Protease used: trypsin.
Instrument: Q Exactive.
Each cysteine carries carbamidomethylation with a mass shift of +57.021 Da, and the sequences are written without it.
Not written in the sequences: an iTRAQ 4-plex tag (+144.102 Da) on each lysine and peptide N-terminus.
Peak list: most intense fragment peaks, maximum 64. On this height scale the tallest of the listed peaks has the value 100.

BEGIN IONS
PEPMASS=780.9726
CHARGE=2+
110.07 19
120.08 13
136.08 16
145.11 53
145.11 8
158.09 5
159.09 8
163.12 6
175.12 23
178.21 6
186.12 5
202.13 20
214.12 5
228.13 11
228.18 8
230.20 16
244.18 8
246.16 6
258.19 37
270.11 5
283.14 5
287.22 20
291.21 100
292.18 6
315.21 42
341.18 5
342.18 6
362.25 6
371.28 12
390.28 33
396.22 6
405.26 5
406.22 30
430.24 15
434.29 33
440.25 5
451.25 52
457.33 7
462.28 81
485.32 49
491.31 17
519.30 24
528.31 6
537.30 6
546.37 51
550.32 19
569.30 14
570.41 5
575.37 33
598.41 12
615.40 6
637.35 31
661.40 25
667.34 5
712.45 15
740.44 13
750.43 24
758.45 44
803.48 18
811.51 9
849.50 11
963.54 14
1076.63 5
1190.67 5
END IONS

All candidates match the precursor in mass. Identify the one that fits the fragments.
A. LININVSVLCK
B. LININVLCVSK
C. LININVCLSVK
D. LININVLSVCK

Best fit: D
The number of matched b and y ions is 13 for A, 13 for B, 13 for C and 15 for D.

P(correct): 0.99
Assigned peaks:
291.21 → y1+
451.25 → y2+
550.32 → y3+
637.35 → y4+
750.43 → y5+
849.50 → y6+
963.54 → y7+
1076.63 → y8+
1190.67 → y9+
258.19 → b1+
371.28 → b2+
485.32 → b3+
598.41 → b4+
712.45 → b5+
811.51 → b6+
230.20 → a1+
457.33 → a3+
570.41 → a4+
342.18 → int(NIN)
145.11 → whole tag